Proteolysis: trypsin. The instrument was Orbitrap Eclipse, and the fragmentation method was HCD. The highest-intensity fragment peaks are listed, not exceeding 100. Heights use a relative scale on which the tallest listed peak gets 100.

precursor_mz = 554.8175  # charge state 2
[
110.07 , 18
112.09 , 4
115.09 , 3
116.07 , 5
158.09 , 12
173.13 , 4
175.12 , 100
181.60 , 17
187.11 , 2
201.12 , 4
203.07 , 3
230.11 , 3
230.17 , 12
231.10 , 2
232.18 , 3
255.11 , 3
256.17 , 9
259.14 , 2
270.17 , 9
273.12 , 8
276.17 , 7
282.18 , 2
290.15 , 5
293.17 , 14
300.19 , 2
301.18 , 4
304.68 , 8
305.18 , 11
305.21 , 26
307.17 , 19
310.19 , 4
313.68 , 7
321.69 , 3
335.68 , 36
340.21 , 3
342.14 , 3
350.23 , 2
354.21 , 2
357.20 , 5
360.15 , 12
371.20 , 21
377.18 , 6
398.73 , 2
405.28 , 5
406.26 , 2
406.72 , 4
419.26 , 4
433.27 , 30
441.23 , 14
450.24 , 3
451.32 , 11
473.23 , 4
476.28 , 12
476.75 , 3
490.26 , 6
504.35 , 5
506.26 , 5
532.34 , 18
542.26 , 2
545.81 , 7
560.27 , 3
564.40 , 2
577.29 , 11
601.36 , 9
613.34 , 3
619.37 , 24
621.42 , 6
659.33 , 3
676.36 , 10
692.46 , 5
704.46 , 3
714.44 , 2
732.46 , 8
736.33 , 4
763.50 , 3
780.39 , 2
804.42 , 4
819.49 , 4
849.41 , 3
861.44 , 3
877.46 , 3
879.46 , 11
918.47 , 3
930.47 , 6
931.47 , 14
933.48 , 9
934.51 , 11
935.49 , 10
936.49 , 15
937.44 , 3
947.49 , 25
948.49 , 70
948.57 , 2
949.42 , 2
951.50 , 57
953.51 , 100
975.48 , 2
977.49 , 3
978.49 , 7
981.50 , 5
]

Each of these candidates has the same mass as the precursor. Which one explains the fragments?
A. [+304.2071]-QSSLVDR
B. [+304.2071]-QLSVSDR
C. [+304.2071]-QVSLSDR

C, namely [+304.2071]-QVSLSDR. A count of matched b and y ions gives 6 for A, 8 for B and 12 for C.

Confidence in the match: 0.99
Ion assignments:
- 112.09: imm(R-NH3)
- 158.09: y1-NH3
- 175.12: y1
- 273.12: y2-NH3
- 282.18: int VSL-H2O
- 290.15: y2
- 300.19: int VSL
- 305.21: whole tag
- 360.15: y3-NH3
- 377.18: y3
- 405.28: a1
- 433.27: b1
- 473.23: y4-NH3
- 490.26: y4
- 504.35: a2
- 532.34: b2
- 545.81: prec-H2O 2+
- 560.27: y5-NH3
- 577.29: y5
- 601.36: b3-H2O
- 619.37: b3
- 659.33: y6-NH3
- 676.36: y6
- 704.46: a4
- 714.44: b4-H2O
- 732.46: b4
- 819.49: b5
- 934.51: b6